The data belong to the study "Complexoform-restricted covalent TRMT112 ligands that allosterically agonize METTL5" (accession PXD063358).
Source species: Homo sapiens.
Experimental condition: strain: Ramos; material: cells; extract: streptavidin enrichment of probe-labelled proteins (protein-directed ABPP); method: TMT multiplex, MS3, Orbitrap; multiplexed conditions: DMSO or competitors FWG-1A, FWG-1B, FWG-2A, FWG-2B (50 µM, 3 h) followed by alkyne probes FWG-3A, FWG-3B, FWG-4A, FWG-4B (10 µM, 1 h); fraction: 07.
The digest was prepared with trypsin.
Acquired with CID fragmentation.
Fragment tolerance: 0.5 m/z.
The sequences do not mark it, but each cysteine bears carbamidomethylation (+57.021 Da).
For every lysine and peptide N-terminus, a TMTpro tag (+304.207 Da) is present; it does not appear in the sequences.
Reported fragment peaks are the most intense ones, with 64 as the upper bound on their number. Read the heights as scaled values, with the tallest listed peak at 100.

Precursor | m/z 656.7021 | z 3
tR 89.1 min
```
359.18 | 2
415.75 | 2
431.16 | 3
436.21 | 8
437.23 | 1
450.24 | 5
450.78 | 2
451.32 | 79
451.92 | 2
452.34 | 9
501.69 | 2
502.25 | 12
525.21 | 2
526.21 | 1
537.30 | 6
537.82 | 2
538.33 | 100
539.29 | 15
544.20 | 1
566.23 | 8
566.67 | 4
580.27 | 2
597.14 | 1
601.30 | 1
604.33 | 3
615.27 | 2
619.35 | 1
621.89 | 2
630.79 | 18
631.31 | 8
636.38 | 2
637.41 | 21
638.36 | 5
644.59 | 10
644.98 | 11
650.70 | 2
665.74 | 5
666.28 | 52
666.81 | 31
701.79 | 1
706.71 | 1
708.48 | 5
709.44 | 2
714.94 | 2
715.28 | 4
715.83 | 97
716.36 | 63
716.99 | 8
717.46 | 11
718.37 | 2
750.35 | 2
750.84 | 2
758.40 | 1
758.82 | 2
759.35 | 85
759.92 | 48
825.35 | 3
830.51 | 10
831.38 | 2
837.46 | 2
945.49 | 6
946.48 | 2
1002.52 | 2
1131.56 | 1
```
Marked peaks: b1 = 436.21, b1 M+1 = 437.23, y1 = 451.32, b7^2 = 502.25, y2 = 538.33, y2 M+1 = 539.29, b8^2 = 566.23, b3 = 604.33, b9-18^2 = 621.89, b9^2 = 630.79, y3 = 637.41, y3 M+1 = 638.36, p-18^3 = 650.70, b10^2 = 666.28, y4 = 708.48, y4 M+1 = 709.44, b11^2 = 715.83, b12^2 = 759.35, b5 = 830.51, b5 M+1 = 831.38, b6 = 945.49, b6 M+1 = 946.48, b7 = 1002.52, b8 = 1131.56
Rank 1: MPAILDGEEAVSK
How sure: secure
Formula: C74[13C]14H148N16[15N]4O27S
Protein match: Abasic site processing protein HMCES (HMCES, Q96FZ2)
Position in protein: 213-225
Measured neutral mass: 1967.084 Da
Stretches of unproven order: P2-A3